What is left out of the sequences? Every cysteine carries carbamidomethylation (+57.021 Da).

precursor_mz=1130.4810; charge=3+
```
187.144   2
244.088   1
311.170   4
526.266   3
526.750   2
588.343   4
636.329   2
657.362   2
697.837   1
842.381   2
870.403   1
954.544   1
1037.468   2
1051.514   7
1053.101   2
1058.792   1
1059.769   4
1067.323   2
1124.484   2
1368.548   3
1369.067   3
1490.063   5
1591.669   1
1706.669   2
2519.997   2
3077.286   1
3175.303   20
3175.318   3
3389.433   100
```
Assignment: ITPVNESESSETDSDDSSDEDVPAKS[Phospho]PATATK
Estimated probability: 85%
Next best: none found
PTMs: phosphorylation on S26 | Monoisotopic mass: 3388.4203 Da | Neutral mass: 3388.421 Da
Labelled peaks:
```
187.144   2 <a2>
244.088   1 <unassigned>
311.170   4 <internal-PVN>
526.266   3 <y10^2>
526.750   2 <unassigned>
588.343   4 <y6>
636.329   2 <b6-H2O>
657.362   2 <y7-H3PO4>
697.837   1 <y13^2>
842.381   2 <y16^2>
870.403   1 <unassigned>
954.544   1 <unassigned>
1037.468   2 <unassigned>
1051.514   7 <y10>
1053.101   2 <unassigned>
1058.792   1 <unassigned>
1059.769   4 <unassigned>
1067.323   2 <unassigned>
1124.484   2 <p-H2O^3>
1368.548   3 <y26^2>
1369.067   3 <unassigned>
1490.063   5 <y28^2>
1591.669   1 <b15>
1706.669   2 <b16>
2519.997   2 <y24>
3077.286   1 <y30-H3PO4>
3175.303   20 <y30>
3175.318   3 <unassigned>
3389.433   100 <p>
```

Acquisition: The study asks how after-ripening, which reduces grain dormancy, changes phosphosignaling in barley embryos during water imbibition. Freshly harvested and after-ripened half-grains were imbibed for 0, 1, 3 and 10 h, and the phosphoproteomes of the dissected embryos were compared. The sample: organism: Hordeum vulgare; strain: Golden Promise; material: embryo; extract: phosphopeptide enrichment (HAMMOC, titania). Proteins were subjected to digestion with trypsin. Note that the instrument was TripleTOF 5600.